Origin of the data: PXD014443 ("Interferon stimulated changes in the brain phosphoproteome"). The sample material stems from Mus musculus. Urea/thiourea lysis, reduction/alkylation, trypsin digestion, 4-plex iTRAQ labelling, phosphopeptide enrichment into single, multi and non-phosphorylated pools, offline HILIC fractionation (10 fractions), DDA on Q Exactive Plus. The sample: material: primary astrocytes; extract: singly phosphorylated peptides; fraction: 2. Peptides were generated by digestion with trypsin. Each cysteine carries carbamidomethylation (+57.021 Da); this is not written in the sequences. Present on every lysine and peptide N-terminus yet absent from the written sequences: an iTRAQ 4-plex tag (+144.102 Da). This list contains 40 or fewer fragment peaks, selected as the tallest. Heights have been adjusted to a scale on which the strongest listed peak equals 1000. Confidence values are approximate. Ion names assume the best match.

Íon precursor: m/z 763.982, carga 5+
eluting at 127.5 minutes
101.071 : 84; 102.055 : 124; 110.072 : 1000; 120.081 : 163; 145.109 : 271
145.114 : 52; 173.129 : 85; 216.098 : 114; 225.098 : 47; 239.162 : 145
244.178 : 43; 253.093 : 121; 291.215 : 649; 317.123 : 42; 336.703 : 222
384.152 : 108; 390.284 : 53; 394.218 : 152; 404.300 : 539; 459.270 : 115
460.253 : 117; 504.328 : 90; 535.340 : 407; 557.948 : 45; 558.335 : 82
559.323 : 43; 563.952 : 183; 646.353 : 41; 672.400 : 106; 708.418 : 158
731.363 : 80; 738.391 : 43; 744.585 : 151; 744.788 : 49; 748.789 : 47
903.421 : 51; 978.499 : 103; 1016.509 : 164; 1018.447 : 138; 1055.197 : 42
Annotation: 101.071: imm(Q); 102.055: imm(E); 110.072: imm(H); 145.109: tag ion; 216.098: int QS; 225.098: int DH-CO; 244.178: b1; 253.093: int DH; 291.215: y1; 336.703: y4++; 394.218: y5++; 404.300: y2; 460.253: b3; 535.340: y3; 559.323: b4; 563.952: y12+++; 646.353: b5; 672.400: y4
Interpretation: VSQ[Deamidated]VSLES[Phospho]LEKENVQSPRYLEEDDHMIK [0.35]; VSQVS[Phospho]LESLEKENVQSPRYLEEDDHMIK picked at isotope +1 [0.30]; VSQVSLESLEKENVQS[Phospho]PRYLEEDDHMIK picked at isotope +1 [0.10]; VSQVSLES[Phospho]LEKENVQSPRYLEEDDHMIK picked at isotope +1 [0.05]; another sequence or form [0.20]
Source protein: Nestin (Nes, Q6P5H2) | Protein positions: 879-906 | Protein's organism: Mus musculus | Measured neutral mass: 3814.874 Da